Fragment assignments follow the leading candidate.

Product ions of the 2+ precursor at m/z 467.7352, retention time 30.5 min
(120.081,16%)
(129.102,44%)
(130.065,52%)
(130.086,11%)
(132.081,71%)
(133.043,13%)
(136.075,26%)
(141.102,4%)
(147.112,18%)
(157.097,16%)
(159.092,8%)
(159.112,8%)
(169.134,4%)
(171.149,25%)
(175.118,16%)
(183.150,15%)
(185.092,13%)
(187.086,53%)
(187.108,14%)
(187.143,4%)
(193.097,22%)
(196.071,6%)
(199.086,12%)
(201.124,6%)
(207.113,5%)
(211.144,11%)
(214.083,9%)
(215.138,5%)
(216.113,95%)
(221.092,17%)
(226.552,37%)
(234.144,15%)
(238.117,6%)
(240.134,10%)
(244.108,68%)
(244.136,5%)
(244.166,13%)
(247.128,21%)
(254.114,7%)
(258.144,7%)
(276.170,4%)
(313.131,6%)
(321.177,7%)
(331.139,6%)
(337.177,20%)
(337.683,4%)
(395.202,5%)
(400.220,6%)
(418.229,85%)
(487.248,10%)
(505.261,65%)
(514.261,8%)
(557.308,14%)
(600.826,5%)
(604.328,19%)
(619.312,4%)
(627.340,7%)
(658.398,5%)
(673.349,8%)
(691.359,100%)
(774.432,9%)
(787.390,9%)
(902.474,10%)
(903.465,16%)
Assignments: 147.112 y1 +K, 234.144 y2 +S, 321.177 y3 +S, 418.229 y4 +P, 505.261 y5 +S, 604.328 y6 +V, 691.359 y7 +S, 244.108 b2 +GW, 331.139 b3 +S, 129.102 y1-H2O, 130.086 y1-NH3, 400.220 y4-H2O, 487.248 y5-H2O, 673.349 y7-H2O, 337.177 y7-H2O++, 313.131 b3-H2O, 216.113 a2, 157.097 int. SP-CO, 159.112 int. SV-CO, 185.092 int. SP, 187.108 int. SV, 159.092 imm(W)
Candidates, best first:
1. GWSVSPSSK [99%]
Modifications: none; Calculated mass: 933.4556 Da; Bonds covered: 7 of 8; Protein: ABC transporter substrate-binding protein (CBS1_09695, A0ABX5QTY2); Protein positions: 344-352; Observed mass: 933.456 Da; Specificity: one end was not made by the enzyme; Order not shown by the fragments: G1-W2

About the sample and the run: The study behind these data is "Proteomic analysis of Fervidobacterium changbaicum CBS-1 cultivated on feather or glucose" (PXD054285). The sample material stems from Fervidobacterium changbaicum. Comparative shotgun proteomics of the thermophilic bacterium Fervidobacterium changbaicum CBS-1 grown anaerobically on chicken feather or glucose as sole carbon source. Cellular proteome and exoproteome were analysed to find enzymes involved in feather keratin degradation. Recorded for this sample: strain: CBS-1; genome: CP026721. The digesting enzyme was trypsin. The data come from Orbitrap Exploris 480.